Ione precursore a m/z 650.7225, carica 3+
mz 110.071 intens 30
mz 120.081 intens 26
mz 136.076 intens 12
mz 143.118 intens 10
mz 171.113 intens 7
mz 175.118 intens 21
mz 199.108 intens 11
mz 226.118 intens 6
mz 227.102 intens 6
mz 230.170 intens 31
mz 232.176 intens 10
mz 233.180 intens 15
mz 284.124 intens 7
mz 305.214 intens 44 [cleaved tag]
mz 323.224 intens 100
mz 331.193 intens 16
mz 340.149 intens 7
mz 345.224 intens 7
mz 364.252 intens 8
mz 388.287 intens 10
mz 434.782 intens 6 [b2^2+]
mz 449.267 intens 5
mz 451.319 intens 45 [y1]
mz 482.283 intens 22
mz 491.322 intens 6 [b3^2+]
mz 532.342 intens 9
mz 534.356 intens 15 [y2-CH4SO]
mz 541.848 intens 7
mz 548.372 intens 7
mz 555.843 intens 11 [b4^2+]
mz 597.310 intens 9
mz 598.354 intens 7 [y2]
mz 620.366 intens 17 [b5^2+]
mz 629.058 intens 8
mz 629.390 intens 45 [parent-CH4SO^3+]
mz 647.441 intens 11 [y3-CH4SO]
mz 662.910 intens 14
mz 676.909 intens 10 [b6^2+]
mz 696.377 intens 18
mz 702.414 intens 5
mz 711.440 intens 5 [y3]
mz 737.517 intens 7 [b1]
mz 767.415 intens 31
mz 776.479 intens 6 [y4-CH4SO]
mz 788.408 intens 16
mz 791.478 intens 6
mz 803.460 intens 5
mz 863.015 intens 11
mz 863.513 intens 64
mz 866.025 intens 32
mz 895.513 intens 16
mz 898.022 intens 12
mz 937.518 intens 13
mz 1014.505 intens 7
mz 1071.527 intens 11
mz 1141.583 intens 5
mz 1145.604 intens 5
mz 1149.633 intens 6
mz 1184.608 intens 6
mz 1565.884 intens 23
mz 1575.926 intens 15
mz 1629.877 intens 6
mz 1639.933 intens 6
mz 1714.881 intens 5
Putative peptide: (+304.21)-K(+304.21)MLEEIM(+15.99)K(+304.21)
Match confidence: 90%
Mods: a TMTpro tag on the N-terminus, a TMTpro tag on K1, oxidation on M7 and a TMTpro tag on K8; Calculated mass: 1949.1511 Da; Mass error: -2.8 ppm; Matched intensity: 24%; Source protein: Fibrinogen gamma chain (FGG, P02679); Residues: 114-121; Species: Homo sapiens; Measured neutral mass: 1949.146 Da

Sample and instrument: Organism: Homo sapiens. Protein cleavage by trypsin. The instrument was Orbitrap Exploris 480, and the fragmentation method was HCD.